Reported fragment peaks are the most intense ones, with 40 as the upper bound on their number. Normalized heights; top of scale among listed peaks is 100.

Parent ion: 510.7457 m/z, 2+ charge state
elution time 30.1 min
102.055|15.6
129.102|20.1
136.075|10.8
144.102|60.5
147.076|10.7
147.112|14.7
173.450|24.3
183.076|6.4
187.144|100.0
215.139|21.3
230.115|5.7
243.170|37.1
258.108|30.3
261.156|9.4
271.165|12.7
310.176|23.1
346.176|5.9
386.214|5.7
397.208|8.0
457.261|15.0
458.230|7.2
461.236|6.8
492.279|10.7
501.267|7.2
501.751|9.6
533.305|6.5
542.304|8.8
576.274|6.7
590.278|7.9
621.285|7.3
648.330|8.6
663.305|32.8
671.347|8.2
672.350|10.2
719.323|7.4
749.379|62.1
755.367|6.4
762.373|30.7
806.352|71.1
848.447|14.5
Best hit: TISEEAENK (confident, 99%)
Mods: none
Molecular formula: C41H69N11O19
Theoretical neutral mass: 1019.4771 Da
Error: -0.3 ppm
Share of listed intensity explained: 36%
Cleavages seen: 6 of 8
Precursor neutral mass: 1019.477 Da
Residues the ladder does not order: T1-I2, A6-E7
What each peak is: 102.06 (E immonium), 129.10 (y1-H2O), 147.11 (y1), 187.14 (a2), 215.14 (b2), 261.16 (y2), 461.24 (y4), 590.28 (y5), 719.32 (y6), 806.35 (y7)

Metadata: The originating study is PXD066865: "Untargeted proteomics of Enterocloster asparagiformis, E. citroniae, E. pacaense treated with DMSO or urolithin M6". Conditions of this sample: material: cell lysate; treatment: vehicle (DMSO); time: 4 h. The proteins were cleaved with trypsin. Spectrometer: Orbitrap Fusion.